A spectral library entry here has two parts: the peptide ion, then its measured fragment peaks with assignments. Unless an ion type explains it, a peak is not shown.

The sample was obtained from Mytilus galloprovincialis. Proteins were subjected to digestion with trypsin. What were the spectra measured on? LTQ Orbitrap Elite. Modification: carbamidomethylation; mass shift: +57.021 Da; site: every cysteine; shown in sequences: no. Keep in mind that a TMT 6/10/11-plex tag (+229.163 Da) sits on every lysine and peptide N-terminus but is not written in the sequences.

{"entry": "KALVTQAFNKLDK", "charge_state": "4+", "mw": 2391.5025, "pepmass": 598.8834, "peak_list": {"120.081": [0.193, "imm. F"], "230.170": [1.000, "cleaved tag"], "376.276": [0.443, "y1"], "491.302": [0.260, "y2"], "587.426": [0.068, "b1"], "604.387": [0.387, "y3"], "658.467": [0.073, "b2"], "659.419": [0.099, "b8++"], "771.547": [0.141, "b3"], "870.617": [0.090, "b4"], "971.659": [0.078, "b5"], "1075.684": [0.074, "y5"], "1099.714": [0.134, "b6"], "1170.743": [0.075, "b7"]}}
Confidence: confident

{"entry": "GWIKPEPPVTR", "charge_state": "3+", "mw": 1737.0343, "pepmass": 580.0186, "peak_list": {"158.093": [0.047, "y1-NH3"], "175.119": [0.312, "y1"], "230.170": [1.000, "cleaved tag"], "287.192": [0.086, "b1"], "455.262": [0.058, "b2-H2O"], "472.288": [0.056, "y4"], "473.270": [0.263, "b2"], "552.312": [0.247, "y5-NH3"], "558.362": [0.057, "a3"], "569.341": [0.887, "y5"], "585.359": [0.065, "b6++"], "586.357": [0.133, "b3"], "795.436": [0.524, "y7"]}}
Confidence: confident

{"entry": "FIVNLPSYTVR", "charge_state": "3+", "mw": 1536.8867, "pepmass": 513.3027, "peak_list": {"175.119": [0.360, "y1"], "377.238": [0.351, "b1"], "490.322": [0.787, "b2"], "589.389": [1.000, "b3"], "625.329": [0.539, "y5"], "703.436": [0.554, "b4"], "722.380": [0.917, "y6"]}}
Confidence: confident

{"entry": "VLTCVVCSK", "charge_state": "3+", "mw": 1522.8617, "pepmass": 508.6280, "peak_list": {"133.043": [0.372, "imm. C(cam)"], "230.171": [0.584, "cleaved tag"], "301.245": [0.058, "a1"], "329.239": [0.287, "b1"], "376.276": [0.153, "y1"], "442.323": [0.342, "b2"], "463.307": [0.247, "y2"], "525.361": [0.226, "b3-H2O"], "543.371": [0.541, "b3"], "605.326": [0.114, "y3-H2O"], "623.340": [1.000, "y3"], "675.408": [0.445, "a4"], "685.388": [0.173, "b4-H2O"], "703.403": [0.826, "b4"], "722.406": [0.218, "y4"], "802.471": [0.235, "b5"]}}
Confidence: confident

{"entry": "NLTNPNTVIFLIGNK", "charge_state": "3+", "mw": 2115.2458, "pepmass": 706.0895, "peak_list": {"120.081": [0.156, "imm. F"], "212.102": [0.105, "int(NP)"], "230.170": [0.231, "cleaved tag"], "233.164": [0.041, "int(IF-CO)"], "261.159": [0.063, "int(IF)"], "295.139": [0.148, "int(TNP-H2O)"], "313.149": [0.044, "int(TNP)"], "376.275": [0.110, "y1"], "457.296": [0.117, "b2"], "490.317": [0.112, "y2"], "547.339": [0.562, "y3"], "558.340": [0.128, "b3"], "654.373": [0.078, "b4-H2O"], "660.424": [0.389, "y4"], "672.386": [1.000, "b4"], "773.507": [0.097, "y5"], "883.475": [0.117, "b6"], "920.569": [0.220, "y6"], "966.517": [0.257, "b7-H2O"], "984.531": [0.309, "b7"], "1083.596": [0.236, "b8"], "1196.676": [0.075, "b9"]}}
Confidence: confident